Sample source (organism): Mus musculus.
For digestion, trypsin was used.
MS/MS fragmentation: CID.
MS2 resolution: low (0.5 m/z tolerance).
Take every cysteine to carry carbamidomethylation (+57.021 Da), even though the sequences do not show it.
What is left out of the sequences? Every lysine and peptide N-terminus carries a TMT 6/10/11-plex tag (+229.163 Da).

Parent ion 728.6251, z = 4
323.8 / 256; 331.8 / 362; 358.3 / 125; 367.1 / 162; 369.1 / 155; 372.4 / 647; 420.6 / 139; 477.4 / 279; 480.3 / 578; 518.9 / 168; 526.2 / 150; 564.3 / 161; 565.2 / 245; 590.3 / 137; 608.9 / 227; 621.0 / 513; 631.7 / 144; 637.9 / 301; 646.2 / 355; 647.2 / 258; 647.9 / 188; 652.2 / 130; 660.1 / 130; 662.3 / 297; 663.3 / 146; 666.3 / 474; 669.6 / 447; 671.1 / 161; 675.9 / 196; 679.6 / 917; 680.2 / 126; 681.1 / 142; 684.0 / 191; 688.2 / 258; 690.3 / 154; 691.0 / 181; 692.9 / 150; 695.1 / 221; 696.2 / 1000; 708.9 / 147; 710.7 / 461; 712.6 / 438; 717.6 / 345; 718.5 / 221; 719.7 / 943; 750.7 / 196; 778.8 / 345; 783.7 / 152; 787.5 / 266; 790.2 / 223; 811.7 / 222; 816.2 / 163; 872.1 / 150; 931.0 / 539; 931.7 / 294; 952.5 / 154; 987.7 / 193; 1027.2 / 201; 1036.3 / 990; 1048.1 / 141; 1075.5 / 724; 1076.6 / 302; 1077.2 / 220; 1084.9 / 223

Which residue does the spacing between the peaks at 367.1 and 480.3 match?
Observed difference: 113.2. Matching residue: leucine or isoleucine (L/I). Residue mass: 113.1.

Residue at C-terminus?
The residue is arginine (R).

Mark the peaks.
1036.3 y19++, 372.4 b5-H3PO4++, 480.3 b2, 931.0 y17++, 621.0 y12++, 331.8 y6++, 778.8 b11++ or y22-H3PO4+++, 662.3 y6, 477.4 b7-H3PO4++, 787.5 b12-H3PO4++, 323.8 b4-H3PO4++, 565.2 y5, 790.2 y8, 1084.9 y20++, 811.7 y22+++, 987.7 y18++, 367.1 b1, 564.3 y11++, 369.1 y3, 526.2 b7++, 663.3 y6 isotope, 1048.1 b17-H3PO4++

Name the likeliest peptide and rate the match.
#1 HLPS[+79.9663]PPLTQEM[+15.9949]DLHSIAGPPVPPR (confidence 99%)

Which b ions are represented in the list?
b1, b2 and b7.

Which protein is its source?
Son of sevenless homolog 1 (Sos1, Q62245), residues 1258 to 1281.